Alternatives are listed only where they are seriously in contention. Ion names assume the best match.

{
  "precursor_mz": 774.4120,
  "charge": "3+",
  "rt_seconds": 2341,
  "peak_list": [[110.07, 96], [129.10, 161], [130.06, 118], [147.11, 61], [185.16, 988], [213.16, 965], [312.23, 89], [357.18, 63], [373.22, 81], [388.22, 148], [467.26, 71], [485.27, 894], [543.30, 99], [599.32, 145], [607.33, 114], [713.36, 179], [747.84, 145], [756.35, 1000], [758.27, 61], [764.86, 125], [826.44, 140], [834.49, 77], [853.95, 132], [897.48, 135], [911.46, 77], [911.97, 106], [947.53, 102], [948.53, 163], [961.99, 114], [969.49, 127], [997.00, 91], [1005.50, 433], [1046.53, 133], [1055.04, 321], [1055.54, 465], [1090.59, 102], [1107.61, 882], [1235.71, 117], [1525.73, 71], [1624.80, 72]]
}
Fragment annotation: 147.11 y1, 388.22 y4, 485.27 y5, 599.32 y6, 713.36 y7, 826.44 y8, 897.48 y9, 1107.61 y11, 1235.71 y12, 853.95 y16 2+, 911.46 y17 2+, 961.99 y18 2+, 1005.50 y19 2+, 1055.04 y20 2+, 213.16 b2, 312.23 b3, 129.10 y1-H2O, 467.26 y5-H2O, 1090.59 y11-NH3, 997.00 y19-NH3 2+, 1046.53 y20-NH3 2+, 185.16 a2, 911.97 y17 2+ 13C, 1055.54 y20 2+ 13C
Rank 1: VLVSTDGNNWKPLAINNPPSGK [very high]
Chemical formula: C103H165N29O32; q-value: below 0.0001

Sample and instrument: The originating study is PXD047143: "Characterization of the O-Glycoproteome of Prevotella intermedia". Sample from Prevotella intermedia ATCC 25611 = DSM 20706. Sample details: strain: ATCC 25611. The proteins had been digested by trypsin. Instrument for these spectra: Orbitrap Fusion Lumos.